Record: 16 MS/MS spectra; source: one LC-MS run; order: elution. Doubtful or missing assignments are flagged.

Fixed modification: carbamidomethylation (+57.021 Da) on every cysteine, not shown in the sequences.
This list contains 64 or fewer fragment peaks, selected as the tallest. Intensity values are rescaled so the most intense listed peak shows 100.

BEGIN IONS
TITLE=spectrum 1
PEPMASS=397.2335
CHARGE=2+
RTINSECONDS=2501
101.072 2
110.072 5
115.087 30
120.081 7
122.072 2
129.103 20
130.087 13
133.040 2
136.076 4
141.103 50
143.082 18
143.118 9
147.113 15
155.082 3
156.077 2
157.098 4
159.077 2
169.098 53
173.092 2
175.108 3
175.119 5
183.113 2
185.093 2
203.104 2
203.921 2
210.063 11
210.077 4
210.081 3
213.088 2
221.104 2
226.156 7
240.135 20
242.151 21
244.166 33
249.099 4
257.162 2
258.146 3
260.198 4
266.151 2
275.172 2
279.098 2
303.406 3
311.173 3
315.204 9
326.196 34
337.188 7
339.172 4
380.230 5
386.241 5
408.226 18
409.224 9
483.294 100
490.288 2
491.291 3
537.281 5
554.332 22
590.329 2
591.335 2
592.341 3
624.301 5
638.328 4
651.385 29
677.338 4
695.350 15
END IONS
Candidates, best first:
1) AAPAPAAPK (confidence 0.99)
Calculated monoisotopic mass: 792.4494 Da | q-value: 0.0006 | From protein: Dihydrolipoyllysine-residue succinyltransferase component of 2-oxoglutarate dehydrogenase complex, mitochondrial (Dlst, Q9VGQ1) | Organism: Drosophila melanogaster | Precursor neutral mass: 792.452 Da | Order taken from the database: none
Identified fragments: a2 at 115.087, y1-H2O at 129.103, y1-NH3 at 130.087, internal AP-CO at 141.103, b2 at 143.082, y1 at 147.113, internal AP at 169.098, y2-H2O at 226.156, b3 at 240.135, y5^2+ at 242.151, y2 at 244.166, internal PAP at 266.151, b4 at 311.173, y3 at 315.204, y7^2+ at 326.196, internal APAP at 337.188, a5 at 380.230, y4 at 386.241, b5 at 408.226, y5 at 483.294, y6 at 554.332, y7 at 651.385

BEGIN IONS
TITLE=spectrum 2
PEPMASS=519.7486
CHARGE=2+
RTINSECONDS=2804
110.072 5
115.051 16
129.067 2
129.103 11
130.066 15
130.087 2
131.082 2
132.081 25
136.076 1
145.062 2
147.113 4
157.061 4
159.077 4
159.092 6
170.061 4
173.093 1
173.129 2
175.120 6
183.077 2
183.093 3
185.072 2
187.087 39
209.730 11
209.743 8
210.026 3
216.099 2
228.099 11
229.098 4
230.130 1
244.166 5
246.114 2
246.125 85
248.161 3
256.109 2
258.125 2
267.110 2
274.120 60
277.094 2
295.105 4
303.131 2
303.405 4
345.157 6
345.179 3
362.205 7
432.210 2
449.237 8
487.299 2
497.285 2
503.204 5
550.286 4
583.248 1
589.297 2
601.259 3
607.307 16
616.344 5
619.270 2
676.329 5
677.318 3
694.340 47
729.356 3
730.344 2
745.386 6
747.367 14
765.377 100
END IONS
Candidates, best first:
1) SWASGTSNTK (confidence 0.99)
Calculated monoisotopic mass: 1037.4778 Da | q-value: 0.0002 | From protein: Voltage-dependent anion-selective channel (porin, Q94920) | Organism: Drosophila melanogaster | Precursor neutral mass: 1037.483 Da | Order taken from the database: S1-W2
Identified fragments: y1-H2O at 129.103, y1-NH3 at 130.087, internal AS-CO at 131.082, internal SG at 145.062, y1 at 147.113, internal AS at 159.077, immonium W at 159.092, internal NT at 216.099, internal WA-CO at 230.130, a2 at 246.125, y2 at 248.161, b2-H2O at 256.109, internal WA at 258.125, b2 at 274.120, internal TSN at 303.131, b3 at 345.157, y3-NH3 at 345.179, y3 at 362.205, y4-NH3 at 432.210, y4 at 449.237, y5 at 550.286, y6-H2O at 589.297, y6 at 607.307, y7-H2O at 676.329, y7-NH3 at 677.318, y7 at 694.340, y8-H2O at 747.367, y8 at 765.377

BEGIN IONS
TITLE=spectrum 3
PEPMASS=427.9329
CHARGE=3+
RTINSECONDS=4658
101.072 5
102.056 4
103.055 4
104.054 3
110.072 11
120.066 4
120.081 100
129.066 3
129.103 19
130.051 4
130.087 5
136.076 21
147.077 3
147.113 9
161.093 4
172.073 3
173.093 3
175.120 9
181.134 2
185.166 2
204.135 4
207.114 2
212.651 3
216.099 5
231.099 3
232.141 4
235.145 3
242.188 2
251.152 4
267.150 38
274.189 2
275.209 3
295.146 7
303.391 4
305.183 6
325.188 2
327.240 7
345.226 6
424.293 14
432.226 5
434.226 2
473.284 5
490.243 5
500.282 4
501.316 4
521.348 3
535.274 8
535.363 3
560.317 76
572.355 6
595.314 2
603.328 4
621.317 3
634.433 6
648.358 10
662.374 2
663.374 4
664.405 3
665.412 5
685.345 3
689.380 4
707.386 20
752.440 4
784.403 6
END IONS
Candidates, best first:
1) KVVPPILTETGK (confidence 0.90)
Calculated monoisotopic mass: 1280.7704 Da | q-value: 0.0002 | Precursor neutral mass: 1280.777 Da | Order taken from the database: K1-V3
Identified fragments: immonium E at 102.056, y1-H2O at 129.103, y1-NH3 at 130.087, y1 at 147.113, y2 at 204.135, b4^2+ at 212.651, y3 at 305.183, b3 at 327.240, b4 at 424.293, y4 at 434.226, b5 at 521.348, y5 at 535.274, b6 at 634.433, y6 at 648.358

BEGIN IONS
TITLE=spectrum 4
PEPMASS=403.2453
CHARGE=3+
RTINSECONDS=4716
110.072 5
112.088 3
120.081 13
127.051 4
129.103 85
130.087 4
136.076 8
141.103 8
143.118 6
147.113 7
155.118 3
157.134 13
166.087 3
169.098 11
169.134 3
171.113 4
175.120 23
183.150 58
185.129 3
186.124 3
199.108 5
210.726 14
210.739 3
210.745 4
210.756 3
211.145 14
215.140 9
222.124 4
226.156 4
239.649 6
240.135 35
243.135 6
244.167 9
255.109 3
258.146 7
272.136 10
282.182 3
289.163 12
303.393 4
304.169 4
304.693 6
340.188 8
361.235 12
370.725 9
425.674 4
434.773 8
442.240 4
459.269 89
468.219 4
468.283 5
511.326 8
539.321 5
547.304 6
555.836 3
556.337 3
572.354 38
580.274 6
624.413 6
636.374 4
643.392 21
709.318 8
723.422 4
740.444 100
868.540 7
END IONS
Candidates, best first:
1) PIEKPALGINR (confidence 0.99)
Calculated monoisotopic mass: 1206.7085 Da | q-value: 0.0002 | From protein: HL08109p (Acaa, Q9VL70) | Organism: Drosophila melanogaster | Precursor neutral mass: 1206.714 Da | Order taken from the database: G8-I9
Identified fragments: immonium R-NH3 at 112.088, internal PA-CO at 141.103, internal LG-CO at 143.118, internal AL-CO at 157.134, internal PA at 169.098, internal LG at 171.113, y1 at 175.120, a2 at 183.150, internal AL at 185.129, b2 at 211.145, internal IE-CO at 215.140, internal KP at 226.156, internal EK-H2O at 240.135, internal IE at 243.135, internal EK at 258.146, y2-NH3 at 272.136, internal PAL at 282.182, y2 at 289.163, b3 at 340.188, y7^2+ at 370.725, y8^2+ at 434.773, y4-NH3 at 442.240, y4 at 459.269, b4 at 468.283, y10^2+ at 555.836, y10^2+ M+1 at 556.337, y5 at 572.354, b6 at 636.374, y6 at 643.392, y7-NH3 at 723.422, y7 at 740.444, y8 at 868.540

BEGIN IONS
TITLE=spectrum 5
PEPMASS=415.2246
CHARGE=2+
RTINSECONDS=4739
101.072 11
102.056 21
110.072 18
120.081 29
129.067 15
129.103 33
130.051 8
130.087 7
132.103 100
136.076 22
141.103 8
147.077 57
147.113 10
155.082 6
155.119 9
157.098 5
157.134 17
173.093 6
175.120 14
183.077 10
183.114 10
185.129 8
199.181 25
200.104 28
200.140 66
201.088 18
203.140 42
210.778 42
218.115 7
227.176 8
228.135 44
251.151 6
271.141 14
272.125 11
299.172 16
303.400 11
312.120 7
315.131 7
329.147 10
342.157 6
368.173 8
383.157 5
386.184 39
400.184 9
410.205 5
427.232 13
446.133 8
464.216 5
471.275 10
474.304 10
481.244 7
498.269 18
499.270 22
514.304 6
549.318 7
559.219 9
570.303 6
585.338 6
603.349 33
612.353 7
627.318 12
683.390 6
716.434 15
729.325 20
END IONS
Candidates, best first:
1) NIAQAEAL (confidence 0.99)
Calculated monoisotopic mass: 828.4341 Da | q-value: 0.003 | From protein: GTP:AMP phosphotransferase, mitochondrial (Ak3, Q9VGU6) | Organism: Drosophila melanogaster | Precursor neutral mass: 828.435 Da | Order taken from the database: N1-I2
Identified fragments: immonium Q at 101.072, immonium E at 102.056, y1 at 132.103, y2-H2O at 185.129, a2 at 200.140, y2 at 203.140, b2 at 228.135, internal AQA at 271.141, internal AEA at 272.125, b3 at 299.172, internal QAE at 329.147, internal AQAE at 400.184, b4-NH3 at 410.205, b4 at 427.232, b5-NH3 at 481.244, b5 at 498.269, b6 at 627.318

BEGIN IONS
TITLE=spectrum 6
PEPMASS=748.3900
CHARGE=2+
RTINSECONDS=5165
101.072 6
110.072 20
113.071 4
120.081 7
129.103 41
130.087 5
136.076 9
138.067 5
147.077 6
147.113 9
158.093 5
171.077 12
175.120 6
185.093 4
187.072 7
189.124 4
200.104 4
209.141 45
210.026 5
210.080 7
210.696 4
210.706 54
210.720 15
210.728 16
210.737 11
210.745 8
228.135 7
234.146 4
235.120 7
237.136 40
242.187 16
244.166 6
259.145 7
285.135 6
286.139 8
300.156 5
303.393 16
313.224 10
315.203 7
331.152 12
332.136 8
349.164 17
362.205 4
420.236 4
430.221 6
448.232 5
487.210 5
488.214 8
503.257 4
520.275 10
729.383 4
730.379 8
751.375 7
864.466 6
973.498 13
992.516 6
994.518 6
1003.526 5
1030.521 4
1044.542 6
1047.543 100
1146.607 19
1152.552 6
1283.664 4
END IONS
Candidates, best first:
1) NPHVPTIHFNYR as its M+1 isotope (confidence 0.70)
Precursor neutral mass: 1494.765 Da (M+1 peak)
Identified fragments: immonium H at 110.072, immonium F at 120.081, immonium Y at 136.076, y1-NH3 at 158.093, y1 at 175.120, b3-H2O at 331.152, b3-NH3 at 332.136, b3 at 349.164, a4 at 420.236, b4-H2O at 430.221, b4 at 448.232, y8-NH3 at 1030.521, y8 at 1047.543, y9 at 1146.607, y10 at 1283.664

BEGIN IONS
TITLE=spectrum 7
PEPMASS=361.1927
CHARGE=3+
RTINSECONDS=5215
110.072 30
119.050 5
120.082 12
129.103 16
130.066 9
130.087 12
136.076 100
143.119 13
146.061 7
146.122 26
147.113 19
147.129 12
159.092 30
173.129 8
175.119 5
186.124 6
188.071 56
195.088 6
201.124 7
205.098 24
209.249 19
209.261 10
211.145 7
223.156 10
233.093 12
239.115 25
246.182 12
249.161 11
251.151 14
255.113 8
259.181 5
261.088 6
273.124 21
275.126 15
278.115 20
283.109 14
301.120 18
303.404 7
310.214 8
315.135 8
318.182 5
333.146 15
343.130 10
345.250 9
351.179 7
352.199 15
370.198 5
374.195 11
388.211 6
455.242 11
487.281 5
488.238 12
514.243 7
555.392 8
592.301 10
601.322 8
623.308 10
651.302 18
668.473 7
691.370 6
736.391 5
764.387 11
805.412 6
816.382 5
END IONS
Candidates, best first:
1) LYNVHHIW (confidence 0.95)
Calculated monoisotopic mass: 1080.5505 Da | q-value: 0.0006 | From protein: Protein NipSnap (Nipsnap, Q9VXK0) | Organism: Drosophila melanogaster | Precursor neutral mass: 1080.556 Da | Order taken from the database: L1-Y2
Identified fragments: immonium H at 110.072, immonium Y at 136.076, immonium W at 159.092, y1 at 205.098, a2 at 249.161, y2 at 318.182, internal NVH at 351.179, internal VHH at 374.195, internal HHI at 388.211, y3 at 455.242, internal VHHI at 487.281, internal NVHH at 488.238, internal YNVH at 514.243, y4 at 592.301, y5 at 691.370, a6 at 736.391, b6 at 764.387, y6 at 805.412

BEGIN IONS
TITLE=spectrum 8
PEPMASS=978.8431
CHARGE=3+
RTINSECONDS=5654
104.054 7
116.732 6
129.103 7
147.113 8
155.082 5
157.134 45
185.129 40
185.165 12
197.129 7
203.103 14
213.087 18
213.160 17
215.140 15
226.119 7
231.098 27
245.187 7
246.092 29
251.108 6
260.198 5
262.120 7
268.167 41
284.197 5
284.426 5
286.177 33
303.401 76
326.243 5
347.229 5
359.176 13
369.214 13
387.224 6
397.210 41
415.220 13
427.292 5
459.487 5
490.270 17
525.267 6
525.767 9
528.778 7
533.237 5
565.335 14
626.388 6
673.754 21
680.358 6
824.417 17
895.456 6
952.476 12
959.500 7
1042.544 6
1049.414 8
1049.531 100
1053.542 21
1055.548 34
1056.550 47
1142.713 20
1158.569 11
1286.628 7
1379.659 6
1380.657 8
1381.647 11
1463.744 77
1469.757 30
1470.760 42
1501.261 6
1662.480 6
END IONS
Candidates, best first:
1) YLPKLAQEYAGSFALTEPGAGSDAFSLK as its M+3 isotope (confidence 0.85)
Calculated monoisotopic mass: 2930.4702 Da | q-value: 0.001 | Precursor neutral mass: 2933.507 Da (M+3 peak) | Order taken from the database: Y1-F13, A14-E17, G21-S22, A24-F25
Identified fragments: y1-H2O at 129.103, y1 at 147.113, internal PGA at 226.119, y2 at 260.198, internal ALT-H2O at 268.167, internal ALT at 286.177, y3 at 347.229, internal ALTE at 415.220, y11^2+ at 525.267, y11^2+ M+1 at 525.767, y5 at 565.335, y6 at 680.358, y8 at 824.417, y9 at 895.456, y10 at 952.476, y11 at 1049.531, y15 at 1463.744

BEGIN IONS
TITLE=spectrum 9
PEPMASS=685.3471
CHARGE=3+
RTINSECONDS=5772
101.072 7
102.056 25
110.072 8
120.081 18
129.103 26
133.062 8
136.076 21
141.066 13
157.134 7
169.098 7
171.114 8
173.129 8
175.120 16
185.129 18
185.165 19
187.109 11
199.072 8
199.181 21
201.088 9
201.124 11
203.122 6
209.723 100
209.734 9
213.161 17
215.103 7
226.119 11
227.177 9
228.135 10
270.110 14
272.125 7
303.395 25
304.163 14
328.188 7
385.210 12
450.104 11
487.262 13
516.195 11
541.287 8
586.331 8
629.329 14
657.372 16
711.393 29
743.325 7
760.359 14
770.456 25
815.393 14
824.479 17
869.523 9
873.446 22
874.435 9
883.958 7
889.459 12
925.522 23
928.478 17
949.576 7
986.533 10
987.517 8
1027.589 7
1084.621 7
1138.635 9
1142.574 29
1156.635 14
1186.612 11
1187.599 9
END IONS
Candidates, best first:
1) ASEPDSTDINVTLGLQTHR (confidence 0.90)
Calculated monoisotopic mass: 2053.0076 Da | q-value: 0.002 | From protein: Complex I assembly factor Egm, mitochondrial (Egm, Q5U117) | Organism: Drosophila melanogaster | Precursor neutral mass: 2053.019 Da | Order taken from the database: A1-E3, P4-I9, N10-V11, G14-L15, Q16-H18
Identified fragments: immonium Q at 101.072, immonium E at 102.056, immonium H at 110.072, b2-H2O at 141.066, y1 at 175.120, b3-H2O at 270.110, y4 at 541.287, y6 at 711.393, y7 at 824.479, y16^2+ at 883.958, y8 at 925.522, y10 at 1138.635

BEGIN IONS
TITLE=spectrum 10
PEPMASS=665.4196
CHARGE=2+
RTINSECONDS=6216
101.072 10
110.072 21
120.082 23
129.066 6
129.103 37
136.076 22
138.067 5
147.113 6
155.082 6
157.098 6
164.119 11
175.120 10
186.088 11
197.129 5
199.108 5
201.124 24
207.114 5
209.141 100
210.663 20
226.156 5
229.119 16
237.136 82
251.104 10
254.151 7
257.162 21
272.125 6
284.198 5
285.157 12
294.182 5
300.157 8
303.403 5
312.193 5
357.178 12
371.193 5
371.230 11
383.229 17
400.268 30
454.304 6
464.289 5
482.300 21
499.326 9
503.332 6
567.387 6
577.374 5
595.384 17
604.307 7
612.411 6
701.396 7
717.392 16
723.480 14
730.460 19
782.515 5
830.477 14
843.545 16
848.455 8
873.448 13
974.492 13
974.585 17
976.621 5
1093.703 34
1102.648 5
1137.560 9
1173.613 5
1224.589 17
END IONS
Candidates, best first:
1) HVPTLAVLKPGVV (confidence 0.80)
Precursor neutral mass: 1328.825 Da
Identified fragments: immonium H at 110.072, a2 at 209.141, b2 at 237.136, internal PGV at 254.151, internal LAV at 284.198, internal PTL-H2O at 294.182, internal PTL at 312.193, y4 at 371.230, internal PTLA at 383.229, y5-NH3 at 482.300, y5 at 499.326, y6-NH3 at 595.384, y6 at 612.411, y8 at 782.515, y11 at 1093.703

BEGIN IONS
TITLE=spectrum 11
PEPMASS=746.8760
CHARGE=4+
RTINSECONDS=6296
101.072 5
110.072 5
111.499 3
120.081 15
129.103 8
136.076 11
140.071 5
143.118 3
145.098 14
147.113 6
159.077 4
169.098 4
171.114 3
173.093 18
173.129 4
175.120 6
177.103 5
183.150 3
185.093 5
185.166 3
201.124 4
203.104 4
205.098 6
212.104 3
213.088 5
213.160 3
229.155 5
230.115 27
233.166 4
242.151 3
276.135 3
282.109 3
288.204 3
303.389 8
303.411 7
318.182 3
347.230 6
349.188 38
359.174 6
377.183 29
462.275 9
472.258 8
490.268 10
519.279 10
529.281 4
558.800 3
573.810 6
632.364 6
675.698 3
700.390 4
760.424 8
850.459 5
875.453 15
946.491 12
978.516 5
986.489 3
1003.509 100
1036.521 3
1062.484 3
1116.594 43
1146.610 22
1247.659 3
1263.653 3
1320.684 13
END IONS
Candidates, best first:
1) ETSADGDSVNVHIVNPTTPAQYYHVLR as its M+1 isotope (confidence 0.55)
Precursor neutral mass: 2983.475 Da (M+1 peak)
Identified fragments: immonium Q at 101.072, immonium H at 110.072, immonium Y at 136.076, y1 at 175.120, a2 at 203.104, b2-H2O at 213.088, y2 at 288.204, y9^2+ at 573.810, y6 at 850.459, y16-NH3^2+ at 946.491, y7 at 978.516, y9 at 1146.610, y10 at 1247.659

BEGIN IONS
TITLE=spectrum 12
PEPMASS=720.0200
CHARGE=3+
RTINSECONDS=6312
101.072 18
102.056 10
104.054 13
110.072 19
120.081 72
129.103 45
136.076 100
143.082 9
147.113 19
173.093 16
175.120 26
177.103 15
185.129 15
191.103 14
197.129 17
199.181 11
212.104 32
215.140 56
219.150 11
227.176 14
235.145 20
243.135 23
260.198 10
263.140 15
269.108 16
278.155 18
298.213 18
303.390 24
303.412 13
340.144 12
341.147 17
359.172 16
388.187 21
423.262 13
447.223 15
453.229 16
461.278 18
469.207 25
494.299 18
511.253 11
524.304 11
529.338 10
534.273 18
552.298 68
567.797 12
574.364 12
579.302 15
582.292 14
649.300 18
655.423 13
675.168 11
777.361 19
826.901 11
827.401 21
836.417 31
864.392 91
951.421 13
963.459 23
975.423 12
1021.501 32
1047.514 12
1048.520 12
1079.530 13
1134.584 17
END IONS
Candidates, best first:
1) ELYVVSNAAMKEQDMGIMK as its M+1 isotope (confidence 0.90)
Calculated monoisotopic mass: 2156.0316 Da | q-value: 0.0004 | From protein: Aminomethyltransferase (Gcst, Q5BII9) | Organism: Drosophila melanogaster | Precursor neutral mass: 2157.038 Da (M+1 peak) | Order taken from the database: E1-L2, Y3-V4, S6-M10, K11-D14, M15-I17
Identified fragments: immonium Q at 101.072, a1 at 102.056, immonium M at 104.054, y1-H2O at 129.103, immonium Y at 136.076, y1 at 147.113, a2 at 215.140, b2 at 243.135, y2 at 278.155, b3-H2O at 388.187, y5 at 579.302, y14^2+ at 777.361, y15^2+ at 826.901, y15^2+ M+1 at 827.401, y9 at 1079.530
Apparently also in the isolation window: YKSQSEIPNFVSQDVMER, charge 3, m/z 719.68; its peaks: y1 at 175.120, y4 at 534.273, y5 at 649.300, b7 at 836.417, y7 at 864.392, y8 at 963.459, b9 at 1047.514

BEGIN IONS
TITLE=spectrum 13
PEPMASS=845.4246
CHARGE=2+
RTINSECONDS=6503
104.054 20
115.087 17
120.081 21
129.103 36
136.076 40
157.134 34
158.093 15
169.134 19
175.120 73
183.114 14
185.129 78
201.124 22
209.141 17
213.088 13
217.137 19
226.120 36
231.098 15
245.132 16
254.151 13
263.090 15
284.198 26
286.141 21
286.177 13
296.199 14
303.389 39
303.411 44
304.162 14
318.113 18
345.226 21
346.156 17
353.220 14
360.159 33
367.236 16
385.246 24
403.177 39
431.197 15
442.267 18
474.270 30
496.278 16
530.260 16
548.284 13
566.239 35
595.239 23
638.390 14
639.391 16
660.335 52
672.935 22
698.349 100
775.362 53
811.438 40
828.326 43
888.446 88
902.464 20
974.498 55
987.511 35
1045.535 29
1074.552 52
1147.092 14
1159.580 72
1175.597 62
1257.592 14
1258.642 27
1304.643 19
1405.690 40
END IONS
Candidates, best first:
1) LMDAVNAYLPAPEER as its M+1 isotope (confidence 0.99)
Calculated monoisotopic mass: 1687.8240 Da | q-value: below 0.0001 | Precursor neutral mass: 1688.835 Da (M+1 peak) | Order taken from the database: L1-M2, P10-A11, P12-E13
Identified fragments: immonium M at 104.054, immonium Y at 136.076, y1-NH3 at 158.093, y1 at 175.120, a2 at 217.137, b2 at 245.132, internal DAV at 286.141, y2 at 304.162, internal MDA at 318.113, b3 at 360.159, b4 at 431.197, b5 at 530.260, y6 at 698.349, y7 at 811.438, y8 at 974.498, y9 at 1045.535, b11 at 1159.580, y11 at 1258.642

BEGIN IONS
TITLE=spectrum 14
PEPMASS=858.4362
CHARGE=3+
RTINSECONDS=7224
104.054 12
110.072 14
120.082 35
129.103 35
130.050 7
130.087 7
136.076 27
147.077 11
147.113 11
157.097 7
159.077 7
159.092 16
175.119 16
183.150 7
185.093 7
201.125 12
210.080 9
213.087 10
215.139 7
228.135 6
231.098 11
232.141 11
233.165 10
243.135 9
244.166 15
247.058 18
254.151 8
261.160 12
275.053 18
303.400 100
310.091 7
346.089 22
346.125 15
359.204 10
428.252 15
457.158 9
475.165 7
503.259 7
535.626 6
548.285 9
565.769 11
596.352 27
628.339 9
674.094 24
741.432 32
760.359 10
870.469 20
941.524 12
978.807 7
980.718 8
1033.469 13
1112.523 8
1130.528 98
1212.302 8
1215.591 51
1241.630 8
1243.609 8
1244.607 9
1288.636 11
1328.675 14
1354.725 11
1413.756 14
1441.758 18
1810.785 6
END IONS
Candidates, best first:
1) RQETLIETEDLLPSWEQGSPSR as its M+2 isotope (confidence 0.99)
Calculated monoisotopic mass: 2570.2613 Da | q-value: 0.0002 | From protein: Transmembrane protein 186 (Tmem186, Q059A4) | Organism: Drosophila melanogaster | Precursor neutral mass: 2572.287 Da (M+2 peak) | Order taken from the database: R1-L5, T8-D10, S14-W15, E16-Q17, G18-S19, P20-S21
Identified fragments: immonium W at 159.092, y1 at 175.119, internal TED at 346.125, y3 at 359.204, internal ETED at 475.165, y5 at 503.259, y10^2+ at 565.769, b5 at 628.339, b6 at 741.432, y7 at 760.359, b7 at 870.469, y9 at 1033.469, y10-H2O at 1112.523, y10 at 1130.528, b10 at 1215.591, y11 at 1243.609, y11 M+1 at 1244.607, b11 at 1328.675, a12 at 1413.756, b12 at 1441.758

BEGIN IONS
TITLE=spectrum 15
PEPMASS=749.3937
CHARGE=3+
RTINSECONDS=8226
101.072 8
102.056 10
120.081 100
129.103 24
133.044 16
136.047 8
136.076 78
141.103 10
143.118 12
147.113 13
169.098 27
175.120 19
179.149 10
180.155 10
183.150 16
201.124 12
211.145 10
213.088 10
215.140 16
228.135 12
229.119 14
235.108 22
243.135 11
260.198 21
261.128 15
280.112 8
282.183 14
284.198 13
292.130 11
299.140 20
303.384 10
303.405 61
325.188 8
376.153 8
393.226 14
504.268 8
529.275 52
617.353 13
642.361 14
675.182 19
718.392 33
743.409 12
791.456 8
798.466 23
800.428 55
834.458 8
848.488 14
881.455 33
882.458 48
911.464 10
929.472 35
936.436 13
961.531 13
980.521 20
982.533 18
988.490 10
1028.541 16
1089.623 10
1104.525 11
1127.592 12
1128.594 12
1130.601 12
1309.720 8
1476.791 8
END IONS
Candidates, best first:
1) ELGFSSSDIPALVEGTLPQER as its M+1 isotope (confidence 0.90)
Calculated monoisotopic mass: 2244.1274 Da | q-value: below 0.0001 | Precursor neutral mass: 2245.159 Da (M+1 peak) | Order taken from the database: E1-L2, G3-I9, P10-A11, P18-E20
Identified fragments: immonium Q at 101.072, a1 at 102.056, immonium F at 120.081, y1 at 175.120, a2 at 215.140, b2 at 243.135, internal IPA at 282.183, internal ALV at 284.198, internal GFS at 292.130, y4 at 529.275, y5 at 642.361, y6 at 743.409, y7 at 800.428, y8-H2O at 911.464, y8 at 929.472, b9 at 936.436, y9 at 1028.541, b11 at 1104.525, y12 at 1309.720

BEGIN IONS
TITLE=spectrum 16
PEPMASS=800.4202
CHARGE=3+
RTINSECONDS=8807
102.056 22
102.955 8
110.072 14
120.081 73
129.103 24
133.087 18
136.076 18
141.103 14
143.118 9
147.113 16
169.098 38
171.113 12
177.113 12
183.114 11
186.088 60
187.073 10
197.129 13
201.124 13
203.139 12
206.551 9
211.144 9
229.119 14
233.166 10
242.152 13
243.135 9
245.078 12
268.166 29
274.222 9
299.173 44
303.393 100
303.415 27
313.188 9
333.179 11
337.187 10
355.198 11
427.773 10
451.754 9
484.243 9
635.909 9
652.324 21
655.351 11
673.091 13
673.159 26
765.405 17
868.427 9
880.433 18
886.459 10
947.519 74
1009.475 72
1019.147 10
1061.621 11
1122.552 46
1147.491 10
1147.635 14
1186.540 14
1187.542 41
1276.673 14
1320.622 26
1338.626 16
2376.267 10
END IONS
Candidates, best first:
1) ARNYFIDEIESIFPGLSLADK as its M+1 isotope (confidence 0.99)
Calculated monoisotopic mass: 2397.2216 Da | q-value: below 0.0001 | From protein: MICOS complex subunit Mic60 (Mitofilin, P91928) | Organism: Drosophila melanogaster | Precursor neutral mass: 2398.239 Da (M+1 peak) | Order taken from the database: A1-F5, F13-L18, A19-D20
Identified fragments: immonium E at 102.056, immonium F at 120.081, y1-H2O at 129.103, immonium Y at 136.076, y1 at 147.113, internal PGL at 268.166, y3 at 333.179, internal PGLS at 355.198, b5 at 652.324, b6 at 765.405, b15-NH3^2+ at 868.427, b7 at 880.433, y9 at 947.519, b8 at 1009.475, b9 at 1122.552, y11 at 1147.635, y12 at 1276.673, b11-H2O at 1320.622, b11 at 1338.626

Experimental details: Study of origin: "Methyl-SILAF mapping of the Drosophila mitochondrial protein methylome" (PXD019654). The sample was sourced from Drosophila melanogaster. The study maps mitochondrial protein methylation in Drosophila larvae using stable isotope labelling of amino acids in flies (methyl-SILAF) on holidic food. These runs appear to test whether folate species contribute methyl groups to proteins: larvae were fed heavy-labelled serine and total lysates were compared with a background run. Digestion of the proteins employed trypsin. The experiment used HCD for fragmentation.